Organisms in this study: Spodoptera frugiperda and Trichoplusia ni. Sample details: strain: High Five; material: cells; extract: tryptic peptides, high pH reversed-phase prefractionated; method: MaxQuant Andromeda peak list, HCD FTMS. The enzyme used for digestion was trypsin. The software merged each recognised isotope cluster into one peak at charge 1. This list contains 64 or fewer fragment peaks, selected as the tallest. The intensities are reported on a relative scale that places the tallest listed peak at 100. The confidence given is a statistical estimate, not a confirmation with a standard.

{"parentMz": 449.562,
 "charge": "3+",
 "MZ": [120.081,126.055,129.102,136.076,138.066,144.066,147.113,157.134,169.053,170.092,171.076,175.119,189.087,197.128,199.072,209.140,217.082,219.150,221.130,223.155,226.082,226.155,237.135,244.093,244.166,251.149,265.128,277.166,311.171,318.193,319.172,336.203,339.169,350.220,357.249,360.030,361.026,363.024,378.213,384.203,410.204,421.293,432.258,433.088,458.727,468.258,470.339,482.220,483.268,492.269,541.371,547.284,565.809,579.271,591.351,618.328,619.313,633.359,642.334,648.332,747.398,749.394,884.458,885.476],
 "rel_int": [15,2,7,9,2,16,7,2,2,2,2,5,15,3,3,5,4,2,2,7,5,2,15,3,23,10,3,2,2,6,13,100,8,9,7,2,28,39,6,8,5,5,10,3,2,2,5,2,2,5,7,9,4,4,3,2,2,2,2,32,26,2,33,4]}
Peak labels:
y1 175.119
y3 319.172
y4 432.258
y5 547.284
y6 648.332
y7 747.398
y8 884.458
y9++ 492.269
y10++ 565.809
b2 217.082
y9-H2O++ 483.268
b2-H2O 199.072
a2 189.087
int(VHV) 336.203
int(FVH) 384.203
Imm-F 120.081
Rank 1: DTFVHVTDLSGR
Match probability: 99%
Modifications: none; Chemical formula: C58H91N17O20; Intensity explained: 50%; Cleavages seen: 9 of 11; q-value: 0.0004; Specificity: one end was not made by the enzyme; Residues the ladder does not order: D1-T2, S10-G11